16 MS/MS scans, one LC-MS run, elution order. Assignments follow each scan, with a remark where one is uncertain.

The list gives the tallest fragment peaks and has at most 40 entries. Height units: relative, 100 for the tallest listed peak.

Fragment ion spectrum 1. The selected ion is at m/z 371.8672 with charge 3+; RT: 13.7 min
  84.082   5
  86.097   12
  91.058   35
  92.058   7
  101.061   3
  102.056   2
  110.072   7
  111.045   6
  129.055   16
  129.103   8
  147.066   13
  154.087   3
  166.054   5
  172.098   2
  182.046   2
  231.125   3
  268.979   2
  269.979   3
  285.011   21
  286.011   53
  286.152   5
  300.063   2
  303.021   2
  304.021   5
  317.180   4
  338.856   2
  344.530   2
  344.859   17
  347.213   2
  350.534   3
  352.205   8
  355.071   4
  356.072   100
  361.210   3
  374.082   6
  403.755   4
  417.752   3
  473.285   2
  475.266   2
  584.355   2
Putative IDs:
#1 REIGKHINM(ox) (90%)
Mods: oxidation on M9 | Precursor neutral mass: 1112.580 Da
Identified fragments: [(84.082, "immonium K-17"), (86.097, "immonium L/I"), (102.056, "immonium E"), (110.072, "immonium H"), (166.054, "y1"), (286.152, "b2"), (350.534, "precursor-64^3+"), (352.205, "b6-18^2+"), (361.210, "b6^2+"), (417.752, "b7^2+"), (584.355, "b5")]

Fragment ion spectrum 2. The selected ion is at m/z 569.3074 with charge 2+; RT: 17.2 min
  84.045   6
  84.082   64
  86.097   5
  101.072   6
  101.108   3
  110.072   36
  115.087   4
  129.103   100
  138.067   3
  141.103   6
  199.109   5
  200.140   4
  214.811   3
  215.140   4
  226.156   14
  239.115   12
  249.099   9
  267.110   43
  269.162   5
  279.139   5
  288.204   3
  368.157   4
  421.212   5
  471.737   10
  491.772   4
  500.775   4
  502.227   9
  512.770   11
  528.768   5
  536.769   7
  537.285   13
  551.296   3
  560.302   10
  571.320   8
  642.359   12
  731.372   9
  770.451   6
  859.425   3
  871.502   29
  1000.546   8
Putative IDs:
#1 HETKAGPERL (99%)
Mods: none | Precursor neutral mass: 1136.600 Da
Identified fragments: [(84.045, "immonium E-18"), (84.082, "immonium K-17"), (86.097, "immonium L/I"), (101.108, "immonium K"), (110.072, "immonium H"), (239.115, "a2"), (249.099, "b2-18"), (267.110, "b2"), (288.204, "y2"), (368.157, "b3"), (491.772, "y9-18^2+"), (500.775, "y9^2+"), (560.302, "precursor-18^2+"), (571.320, "y5"), (642.359, "y6"), (770.451, "y7"), (871.502, "y8"), (1000.546, "y9")]

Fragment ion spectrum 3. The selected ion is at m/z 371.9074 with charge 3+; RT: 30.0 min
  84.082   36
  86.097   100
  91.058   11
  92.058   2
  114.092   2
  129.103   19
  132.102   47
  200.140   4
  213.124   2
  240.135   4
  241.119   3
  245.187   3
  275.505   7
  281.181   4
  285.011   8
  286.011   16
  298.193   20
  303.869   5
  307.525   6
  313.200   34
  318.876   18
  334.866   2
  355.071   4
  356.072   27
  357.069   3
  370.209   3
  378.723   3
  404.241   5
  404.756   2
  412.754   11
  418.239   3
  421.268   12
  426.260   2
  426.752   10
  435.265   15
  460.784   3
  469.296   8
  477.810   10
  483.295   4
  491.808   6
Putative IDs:
#1 KEQKKNILL (90%)
Mods: none | Precursor neutral mass: 1112.700 Da
Identified fragments: [(84.082, "immonium K-17"), (86.097, "immonium L/I"), (114.092, "y1-18"), (132.102, "y1"), (240.135, "b2-18"), (241.119, "b2-17"), (245.187, "y2"), (370.209, "b6-17^2+"), (378.723, "b6^2+"), (426.260, "b7-18^2+"), (426.752, "b7-17^2+"), (435.265, "b7^2+"), (483.295, "b8-17^2+"), (491.808, "b8^2+")]

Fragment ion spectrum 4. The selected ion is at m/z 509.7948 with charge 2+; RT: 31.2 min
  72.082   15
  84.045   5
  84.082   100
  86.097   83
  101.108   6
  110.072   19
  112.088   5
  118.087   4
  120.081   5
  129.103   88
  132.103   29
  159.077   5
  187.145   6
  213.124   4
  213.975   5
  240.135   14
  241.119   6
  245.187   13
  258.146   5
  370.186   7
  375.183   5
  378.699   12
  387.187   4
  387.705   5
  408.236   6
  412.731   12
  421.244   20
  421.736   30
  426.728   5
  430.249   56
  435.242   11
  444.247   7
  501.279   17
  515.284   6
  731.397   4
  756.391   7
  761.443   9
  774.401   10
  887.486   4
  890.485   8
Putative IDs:
#1 KEEKTGTIL (99%)
Mods: none | Precursor neutral mass: 1017.575 Da
Identified fragments: [(84.045, "immonium E-18"), (84.082, "immonium K-17"), (86.097, "immonium L/I"), (101.108, "a1"), (132.103, "y1"), (240.135, "b2-18"), (241.119, "b2-17"), (245.187, "y2"), (258.146, "b2"), (378.699, "b7-18^2+"), (387.187, "b3"), (387.705, "b7^2+"), (435.242, "b8-18^2+"), (444.247, "b8^2+"), (501.279, "precursor-17^2+"), (515.284, "b4"), (756.391, "b7-18"), (761.443, "y7"), (774.401, "b7"), (887.486, "b8"), (890.485, "y8")]

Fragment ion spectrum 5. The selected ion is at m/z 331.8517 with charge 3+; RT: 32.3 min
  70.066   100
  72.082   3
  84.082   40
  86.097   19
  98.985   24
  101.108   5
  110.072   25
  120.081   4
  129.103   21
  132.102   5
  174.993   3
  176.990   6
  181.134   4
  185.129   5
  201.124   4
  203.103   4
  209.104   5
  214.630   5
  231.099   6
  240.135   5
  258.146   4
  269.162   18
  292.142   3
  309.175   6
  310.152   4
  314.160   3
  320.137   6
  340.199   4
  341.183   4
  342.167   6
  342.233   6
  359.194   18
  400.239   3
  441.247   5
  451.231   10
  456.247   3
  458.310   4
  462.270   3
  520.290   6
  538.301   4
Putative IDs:
#1 KETPPTAHL (99%)
Mods: none | Precursor neutral mass: 992.533 Da
Identified fragments: [(70.066, "immonium P"), (84.082, "immonium K-17"), (86.097, "immonium L/I"), (101.108, "a1"), (110.072, "immonium H"), (132.102, "y1"), (203.103, "internal ET-28"), (209.104, "internal AH"), (231.099, "internal ET"), (240.135, "b2-18"), (258.146, "b2"), (269.162, "y2"), (292.142, "internal TAH-18"), (309.175, "y6-18^2+"), (310.152, "internal TAH"), (340.199, "y3"), (341.183, "b3-18"), (342.167, "b3-17"), (359.194, "b3"), (441.247, "y4"), (456.247, "b4"), (520.290, "y5-18"), (538.301, "y5")]

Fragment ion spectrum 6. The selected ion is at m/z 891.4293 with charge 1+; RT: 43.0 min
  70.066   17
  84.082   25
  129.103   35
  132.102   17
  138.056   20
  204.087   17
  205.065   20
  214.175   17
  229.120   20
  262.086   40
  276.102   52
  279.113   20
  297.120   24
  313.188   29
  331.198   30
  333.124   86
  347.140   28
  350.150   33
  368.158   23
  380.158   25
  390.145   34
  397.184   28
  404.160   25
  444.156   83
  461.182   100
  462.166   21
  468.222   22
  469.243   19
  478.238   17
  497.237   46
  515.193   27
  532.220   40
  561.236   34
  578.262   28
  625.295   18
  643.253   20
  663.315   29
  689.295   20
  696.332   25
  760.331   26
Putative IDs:
#1 VEAGGM(ox)QAL (99%)
Mods: oxidation on M6 | Precursor neutral mass: 890.422 Da
Identified fragments: [(132.102, "y1"), (229.120, "b2"), (313.188, "y3-18"), (331.198, "y3"), (478.238, "y4"), (497.237, "b6-64"), (561.236, "b6"), (625.295, "b7-64"), (663.315, "y7"), (689.295, "b7"), (696.332, "b8-64"), (760.331, "b8")]

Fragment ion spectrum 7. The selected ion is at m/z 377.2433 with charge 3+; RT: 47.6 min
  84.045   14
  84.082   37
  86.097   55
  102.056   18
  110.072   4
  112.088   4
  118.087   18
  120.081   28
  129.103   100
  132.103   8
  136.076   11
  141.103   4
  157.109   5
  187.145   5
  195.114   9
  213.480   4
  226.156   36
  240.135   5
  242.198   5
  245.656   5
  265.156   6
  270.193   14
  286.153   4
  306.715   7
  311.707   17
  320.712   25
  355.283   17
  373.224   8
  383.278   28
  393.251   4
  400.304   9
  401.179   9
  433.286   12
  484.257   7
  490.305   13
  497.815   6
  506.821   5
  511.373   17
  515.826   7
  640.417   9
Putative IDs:
#1 RLLKEPKFV (99%)
Mods: none | Precursor neutral mass: 1128.708 Da
Identified fragments: [(84.045, "immonium E-18"), (84.082, "immonium K-17"), (86.097, "immonium L/I"), (102.056, "immonium E"), (112.088, "immonium R-17"), (118.087, "y1"), (120.081, "immonium F"), (226.156, "internal PK"), (242.198, "a2"), (245.656, "y4^2+"), (265.156, "y2"), (270.193, "b2"), (311.707, "b5-18^2+"), (320.712, "b5^2+"), (355.283, "a3"), (373.224, "internal PKF"), (383.278, "b3"), (393.251, "y3"), (433.286, "b7^2+"), (490.305, "y4"), (497.815, "b8-18^2+"), (506.821, "b8^2+"), (511.373, "b4"), (640.417, "b5")]

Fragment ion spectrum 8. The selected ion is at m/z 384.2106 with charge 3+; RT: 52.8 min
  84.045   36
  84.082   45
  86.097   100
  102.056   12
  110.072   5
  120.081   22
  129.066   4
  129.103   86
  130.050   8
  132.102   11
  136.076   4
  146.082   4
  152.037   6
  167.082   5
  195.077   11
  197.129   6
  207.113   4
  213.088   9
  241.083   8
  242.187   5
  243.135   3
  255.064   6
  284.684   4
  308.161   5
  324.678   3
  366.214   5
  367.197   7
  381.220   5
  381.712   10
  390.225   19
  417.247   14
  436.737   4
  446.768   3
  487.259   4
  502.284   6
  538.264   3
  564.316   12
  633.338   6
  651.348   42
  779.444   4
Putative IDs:
#1 EEIKSFREL (99%)
Mods: none | Precursor neutral mass: 1149.610 Da
Identified fragments: [(84.045, "immonium E-18"), (84.082, "immonium K-17"), (86.097, "immonium L/I"), (102.056, "a1"), (120.081, "immonium F"), (132.102, "y1"), (241.083, "b2-18"), (242.187, "internal IK"), (243.135, "y2-18"), (381.220, "y6-18^2+"), (381.712, "y6-17^2+"), (390.225, "y6^2+"), (417.247, "y3"), (436.737, "b7-18^2+"), (446.768, "y7^2+"), (502.284, "y8-18^2+"), (564.316, "y4"), (633.338, "y5-18"), (651.348, "y5"), (779.444, "y6")]

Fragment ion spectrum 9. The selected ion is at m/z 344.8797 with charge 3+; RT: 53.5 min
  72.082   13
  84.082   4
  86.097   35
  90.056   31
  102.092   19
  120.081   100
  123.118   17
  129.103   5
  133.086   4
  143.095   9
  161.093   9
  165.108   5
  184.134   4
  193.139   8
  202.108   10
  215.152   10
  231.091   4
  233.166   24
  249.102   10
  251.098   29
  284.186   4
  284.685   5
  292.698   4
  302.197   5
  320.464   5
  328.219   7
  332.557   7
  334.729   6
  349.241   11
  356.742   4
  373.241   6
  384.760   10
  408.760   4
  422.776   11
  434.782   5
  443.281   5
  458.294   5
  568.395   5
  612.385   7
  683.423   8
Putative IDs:
#1 FLDKRIVAA (95%)
Mods: none | Precursor neutral mass: 1031.617 Da
Identified fragments: [(72.082, "immonium V"), (84.082, "immonium K-17"), (86.097, "immonium L/I"), (90.056, "y1"), (120.081, "immonium F"), (161.093, "y2"), (233.166, "a2"), (373.241, "y4"), (443.281, "y8^2+")]

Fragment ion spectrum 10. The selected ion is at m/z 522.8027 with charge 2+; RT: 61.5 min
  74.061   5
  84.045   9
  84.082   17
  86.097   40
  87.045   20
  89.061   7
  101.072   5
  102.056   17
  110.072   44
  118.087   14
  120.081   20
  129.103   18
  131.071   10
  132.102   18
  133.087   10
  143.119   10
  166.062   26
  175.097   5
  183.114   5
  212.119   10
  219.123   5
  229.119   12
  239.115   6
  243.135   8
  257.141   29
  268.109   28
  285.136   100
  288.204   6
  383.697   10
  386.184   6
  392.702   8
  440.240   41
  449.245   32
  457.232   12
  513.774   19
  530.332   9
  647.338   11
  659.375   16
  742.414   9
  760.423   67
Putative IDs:
#1 KLVINTEEV (60%)
Precursor neutral mass: 1043.591 Da
Identified fragments: [(74.061, "immonium T"), (84.045, "immonium E-18"), (84.082, "immonium K-17"), (86.097, "immonium L/I"), (102.056, "immonium E"), (118.087, "y1"), (229.119, "y2-18")]

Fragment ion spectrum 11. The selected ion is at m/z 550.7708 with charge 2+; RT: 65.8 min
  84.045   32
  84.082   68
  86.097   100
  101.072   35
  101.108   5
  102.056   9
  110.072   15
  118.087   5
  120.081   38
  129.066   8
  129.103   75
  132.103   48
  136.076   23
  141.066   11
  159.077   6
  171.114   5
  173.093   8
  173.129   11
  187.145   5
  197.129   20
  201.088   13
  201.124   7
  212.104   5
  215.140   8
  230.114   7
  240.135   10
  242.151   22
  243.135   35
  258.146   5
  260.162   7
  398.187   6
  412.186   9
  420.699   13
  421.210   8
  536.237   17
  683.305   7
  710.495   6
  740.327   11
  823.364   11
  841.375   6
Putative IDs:
#1 KEYDFGTQL (99%)
Mods: none | Precursor neutral mass: 1099.527 Da
Identified fragments: [(84.045, "immonium E-18"), (84.082, "immonium K-17"), (86.097, "immonium L/I"), (101.072, "immonium Q"), (101.108, "a1"), (102.056, "immonium E"), (120.081, "immonium F"), (132.103, "y1"), (136.076, "immonium Y"), (141.066, "internal GT-18"), (159.077, "internal GT"), (212.104, "internal TQ-18"), (230.114, "internal TQ"), (240.135, "b2-18"), (242.151, "y2-18"), (243.135, "y2-17"), (258.146, "b2"), (260.162, "y2"), (412.186, "b7-18^2+"), (421.210, "b3"), (536.237, "b4"), (683.305, "b5"), (740.327, "b6"), (823.364, "b7-18"), (841.375, "b7")]

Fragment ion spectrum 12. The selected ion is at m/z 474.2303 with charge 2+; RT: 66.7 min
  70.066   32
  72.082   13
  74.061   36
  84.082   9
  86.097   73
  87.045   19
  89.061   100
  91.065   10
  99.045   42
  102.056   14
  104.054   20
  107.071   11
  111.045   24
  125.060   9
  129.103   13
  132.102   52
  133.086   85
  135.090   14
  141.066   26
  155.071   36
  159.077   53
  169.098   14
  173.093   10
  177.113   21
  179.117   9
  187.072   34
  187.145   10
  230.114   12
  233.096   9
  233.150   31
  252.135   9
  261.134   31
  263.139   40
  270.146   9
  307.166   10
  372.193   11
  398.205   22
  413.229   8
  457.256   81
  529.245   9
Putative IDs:
#1 GEPATQMTL (90%)
Mods: none | Precursor neutral mass: 946.446 Da
Identified fragments: [(70.066, "immonium P"), (74.061, "immonium T"), (86.097, "immonium L/I"), (102.056, "immonium E"), (104.054, "immonium M"), (132.102, "y1"), (159.077, "a2"), (187.072, "b2"), (233.150, "y2"), (252.135, "internal PAT-18"), (270.146, "internal PAT"), (398.205, "internal PATQ"), (529.245, "internal PATQM")]

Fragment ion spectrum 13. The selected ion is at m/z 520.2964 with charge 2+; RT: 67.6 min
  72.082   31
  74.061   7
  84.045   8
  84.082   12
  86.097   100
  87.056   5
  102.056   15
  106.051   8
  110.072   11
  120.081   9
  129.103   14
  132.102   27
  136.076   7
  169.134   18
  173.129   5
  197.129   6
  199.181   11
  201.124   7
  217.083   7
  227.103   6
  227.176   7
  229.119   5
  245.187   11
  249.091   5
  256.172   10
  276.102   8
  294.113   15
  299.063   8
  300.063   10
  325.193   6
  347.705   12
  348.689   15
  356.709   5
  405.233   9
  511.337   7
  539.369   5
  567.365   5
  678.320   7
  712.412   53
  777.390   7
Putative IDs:
#1 SLHEQTVLL (85%)
Mods: none | Precursor neutral mass: 1038.578 Da
Identified fragments: [(72.082, "immonium V"), (74.061, "immonium T"), (84.045, "immonium E-18"), (86.097, "immonium L/I"), (102.056, "immonium E"), (110.072, "immonium H"), (132.102, "y1"), (173.129, "a2"), (201.124, "b2"), (227.176, "y2-18"), (245.187, "y2"), (678.320, "b6-18"), (777.390, "b7-18")]

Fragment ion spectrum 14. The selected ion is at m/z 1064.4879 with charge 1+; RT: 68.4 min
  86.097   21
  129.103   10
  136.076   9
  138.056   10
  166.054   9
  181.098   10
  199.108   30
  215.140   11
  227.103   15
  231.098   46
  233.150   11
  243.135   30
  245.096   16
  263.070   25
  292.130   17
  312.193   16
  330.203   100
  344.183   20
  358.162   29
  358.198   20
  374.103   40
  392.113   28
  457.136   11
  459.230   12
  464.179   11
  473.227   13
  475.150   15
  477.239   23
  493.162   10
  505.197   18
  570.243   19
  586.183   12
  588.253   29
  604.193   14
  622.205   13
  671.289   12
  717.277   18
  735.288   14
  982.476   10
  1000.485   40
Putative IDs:
#1 TEIEDM(ox)PTL (99%)
Mods: oxidation on M6 | Precursor neutral mass: 1063.481 Da
Identified fragments: [(86.097, "immonium L/I"), (215.140, "y2-18"), (231.098, "b2"), (233.150, "y2"), (312.193, "y3-18"), (330.203, "y3"), (344.183, "b3"), (358.162, "internal IED"), (374.103, "internal EDM(ox)-18"), (392.113, "internal EDM(ox)"), (459.230, "y4-18"), (473.227, "b4"), (477.239, "y4"), (505.197, "internal IEDM(ox)"), (570.243, "b5-18"), (588.253, "b5"), (671.289, "b6-64"), (717.277, "b6-18"), (735.288, "b6"), (1000.485, "precursor-64")]

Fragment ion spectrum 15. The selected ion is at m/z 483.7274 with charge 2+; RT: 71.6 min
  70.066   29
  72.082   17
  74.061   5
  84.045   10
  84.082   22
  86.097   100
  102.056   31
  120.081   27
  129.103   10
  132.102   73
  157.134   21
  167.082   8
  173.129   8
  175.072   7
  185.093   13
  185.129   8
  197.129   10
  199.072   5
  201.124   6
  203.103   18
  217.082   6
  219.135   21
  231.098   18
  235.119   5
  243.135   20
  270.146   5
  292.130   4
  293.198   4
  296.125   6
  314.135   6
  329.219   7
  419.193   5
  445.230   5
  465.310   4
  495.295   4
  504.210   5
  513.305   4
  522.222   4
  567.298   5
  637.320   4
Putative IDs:
#1 TEFGSPSEL (90%)
Mods: none | Precursor neutral mass: 965.440 Da
Identified fragments: [(70.066, "immonium P"), (74.061, "a1"), (84.045, "immonium E-18"), (86.097, "immonium L/I"), (102.056, "immonium E"), (120.081, "immonium F"), (132.102, "y1"), (167.082, "internal SP-18"), (185.093, "internal SP"), (199.072, "internal SE-18"), (203.103, "a2"), (217.082, "internal SE"), (231.098, "b2"), (243.135, "y2-18"), (292.130, "internal FGS"), (296.125, "internal PSE-18"), (314.135, "internal PSE"), (445.230, "y4"), (504.210, "b5-18"), (522.222, "b5")]

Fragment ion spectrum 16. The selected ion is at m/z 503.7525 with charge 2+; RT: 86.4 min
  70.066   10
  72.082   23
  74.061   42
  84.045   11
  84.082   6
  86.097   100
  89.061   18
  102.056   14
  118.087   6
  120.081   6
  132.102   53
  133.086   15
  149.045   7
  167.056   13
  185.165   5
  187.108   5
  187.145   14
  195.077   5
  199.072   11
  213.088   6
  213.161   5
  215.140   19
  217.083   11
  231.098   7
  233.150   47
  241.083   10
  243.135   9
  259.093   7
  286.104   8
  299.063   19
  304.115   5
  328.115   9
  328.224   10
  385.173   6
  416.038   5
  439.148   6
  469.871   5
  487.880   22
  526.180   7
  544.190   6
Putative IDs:
#1 EESESVLTL (90%)
Mods: none | Precursor neutral mass: 1005.490 Da
Identified fragments: [(72.082, "immonium V"), (74.061, "immonium T"), (84.045, "immonium E-18"), (86.097, "immonium L/I"), (102.056, "a1"), (132.102, "y1"), (185.165, "internal VL-28"), (187.108, "internal SV"), (199.072, "internal ES-18"), (213.161, "internal VL"), (215.140, "y2-18"), (217.083, "internal ES"), (231.098, "a2"), (233.150, "y2"), (241.083, "b2-18"), (259.093, "b2"), (286.104, "internal SES-18"), (304.115, "internal SES"), (328.115, "b3-18"), (328.224, "y3-18"), (544.190, "b5-18")]

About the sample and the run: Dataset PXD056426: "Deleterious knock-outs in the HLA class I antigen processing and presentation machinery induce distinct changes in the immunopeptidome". Sample source (organism): Homo sapiens. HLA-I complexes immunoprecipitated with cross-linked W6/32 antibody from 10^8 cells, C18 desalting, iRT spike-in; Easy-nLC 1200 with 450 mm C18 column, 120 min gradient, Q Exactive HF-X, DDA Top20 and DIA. Recorded for this sample: strain: HAP1; material: cultured cells; extract: HLA class I immunopeptides (W6/32 immunoprecipitation). The spectra come from peptides that were not subjected to protease digestion. The experiment used HCD for fragmentation.